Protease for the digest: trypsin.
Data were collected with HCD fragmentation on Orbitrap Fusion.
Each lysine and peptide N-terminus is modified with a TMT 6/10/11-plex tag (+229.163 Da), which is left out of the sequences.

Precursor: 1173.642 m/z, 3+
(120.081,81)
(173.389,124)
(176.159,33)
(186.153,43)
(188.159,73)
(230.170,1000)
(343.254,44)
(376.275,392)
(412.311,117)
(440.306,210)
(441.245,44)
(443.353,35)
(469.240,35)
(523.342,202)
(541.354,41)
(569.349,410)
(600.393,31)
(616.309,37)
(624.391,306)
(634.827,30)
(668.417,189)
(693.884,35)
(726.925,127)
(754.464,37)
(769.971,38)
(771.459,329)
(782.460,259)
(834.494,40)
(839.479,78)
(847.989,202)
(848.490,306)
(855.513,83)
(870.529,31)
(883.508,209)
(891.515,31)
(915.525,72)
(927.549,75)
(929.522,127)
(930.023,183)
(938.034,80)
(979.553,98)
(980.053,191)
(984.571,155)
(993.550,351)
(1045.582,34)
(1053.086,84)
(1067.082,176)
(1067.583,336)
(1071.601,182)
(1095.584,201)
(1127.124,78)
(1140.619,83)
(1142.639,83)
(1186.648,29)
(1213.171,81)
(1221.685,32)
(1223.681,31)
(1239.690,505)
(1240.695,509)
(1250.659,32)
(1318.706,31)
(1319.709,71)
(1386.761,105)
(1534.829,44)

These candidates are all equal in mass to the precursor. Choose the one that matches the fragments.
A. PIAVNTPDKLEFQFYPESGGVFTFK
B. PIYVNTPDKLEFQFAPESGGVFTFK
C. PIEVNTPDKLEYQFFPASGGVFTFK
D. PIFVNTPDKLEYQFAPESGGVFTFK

Answer C: PIEVNTPDKLEYQFFPASGGVFTFK. Match counts for b and y ions: 10 for A, 9 for B, 25 for C and 9 for D.

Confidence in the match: 99%
Annotated peaks: y(1) 376.275, y(2) 523.342, y(3) 624.391, y(4) 771.459, y(5) 870.529, y(6) 927.549, y(7) 984.571, y(8) 1071.601, y(9) 1142.639, y(10) 1239.690, y(11) 1386.761, y(11)(2+) 693.884, y(19)(2+) 1318.706, b(2) 440.306, b(3) 569.349, b(4) 668.417, b(5) 782.460, b(6) 883.508, b(8) 1095.584, b(9)(2+) 726.925, b(11)(2+) 847.989, b(12)(2+) 929.522, b(13)(2+) 993.550, b(14)(2+) 1067.082, b(15)(2+) 1140.619, y(10)-18 1221.685, b(11)-17(2+) 839.479, a(2) 412.311, a(3) 541.354, a(5) 754.464, a(6) 855.513, int PASGGV 469.240, int KLE 600.393, imm F 120.081, tag ion 230.170, b(11)(2+) M+1 848.490, b(12)(2+) M+1 930.023, b(14)(2+) M+1 1067.583, y(10) M+1 1240.695